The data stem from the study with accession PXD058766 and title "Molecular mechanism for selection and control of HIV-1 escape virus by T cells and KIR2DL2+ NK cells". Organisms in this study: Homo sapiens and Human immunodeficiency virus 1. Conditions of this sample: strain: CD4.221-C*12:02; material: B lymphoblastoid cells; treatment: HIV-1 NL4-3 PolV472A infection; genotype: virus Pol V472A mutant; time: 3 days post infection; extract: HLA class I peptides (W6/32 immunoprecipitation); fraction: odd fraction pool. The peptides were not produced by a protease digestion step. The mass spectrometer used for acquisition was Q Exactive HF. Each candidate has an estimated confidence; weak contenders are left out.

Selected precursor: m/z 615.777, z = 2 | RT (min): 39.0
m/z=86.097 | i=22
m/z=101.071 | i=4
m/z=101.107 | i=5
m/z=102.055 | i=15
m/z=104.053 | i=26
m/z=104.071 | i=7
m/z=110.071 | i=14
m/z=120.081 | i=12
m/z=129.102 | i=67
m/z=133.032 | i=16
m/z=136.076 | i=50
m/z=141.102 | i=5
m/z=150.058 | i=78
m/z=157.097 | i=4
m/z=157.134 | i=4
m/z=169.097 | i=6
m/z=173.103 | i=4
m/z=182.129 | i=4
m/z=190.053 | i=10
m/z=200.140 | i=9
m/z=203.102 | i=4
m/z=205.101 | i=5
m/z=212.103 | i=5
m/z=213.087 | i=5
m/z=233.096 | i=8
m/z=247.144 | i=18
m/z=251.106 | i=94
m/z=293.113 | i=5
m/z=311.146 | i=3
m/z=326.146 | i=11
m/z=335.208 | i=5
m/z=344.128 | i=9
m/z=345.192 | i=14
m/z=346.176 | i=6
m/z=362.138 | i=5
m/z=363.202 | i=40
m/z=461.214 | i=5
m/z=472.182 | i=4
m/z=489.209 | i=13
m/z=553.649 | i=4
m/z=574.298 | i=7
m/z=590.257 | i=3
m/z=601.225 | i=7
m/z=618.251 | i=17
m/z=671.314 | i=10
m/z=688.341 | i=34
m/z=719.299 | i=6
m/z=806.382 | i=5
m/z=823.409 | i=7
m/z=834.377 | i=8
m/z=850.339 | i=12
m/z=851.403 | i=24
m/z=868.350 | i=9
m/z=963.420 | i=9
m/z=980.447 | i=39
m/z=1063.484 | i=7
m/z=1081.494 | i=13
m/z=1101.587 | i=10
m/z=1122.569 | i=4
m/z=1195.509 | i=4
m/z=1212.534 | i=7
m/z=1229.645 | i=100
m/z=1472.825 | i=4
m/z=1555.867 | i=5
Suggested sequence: KAYPNNYETM
Posterior probability: 0.99
Calculated mass: 1229.5387 Da | Explained intensity: 61% | Cleavages seen: 7 of 9 | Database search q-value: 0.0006 | Protein match: RNA polymerase-associated protein CTR9 homolog (CTR9, Q6PD62) | Residues: 369-378 | Protein's organism: Homo sapiens
Ion assignments:
a1: 101.107
imm. E: 102.055
imm. M: 104.053
imm. Y: 136.076
y1: 150.058
b2-H2O: 182.129
b2: 200.140
internal-PN: 212.103
y2-H2O: 233.096
y2: 251.106
internal-YE: 293.113
internal-PNN: 326.146
a3: 335.208
b3-H2O: 345.192
b3-NH3: 346.176
y3-H2O: 362.138
b3: 363.202
internal-YPNN: 489.209
b5: 574.298
internal-PNNYE: 618.251
b6-NH3: 671.314
b6: 688.341
internal-PNNYET: 719.299
a7: 823.409
b7-NH3: 834.377
y7-H2O: 850.339
b7: 851.403
y7: 868.350
b8-NH3: 963.420
b8: 980.447
b9-H2O: 1063.484
b9: 1081.494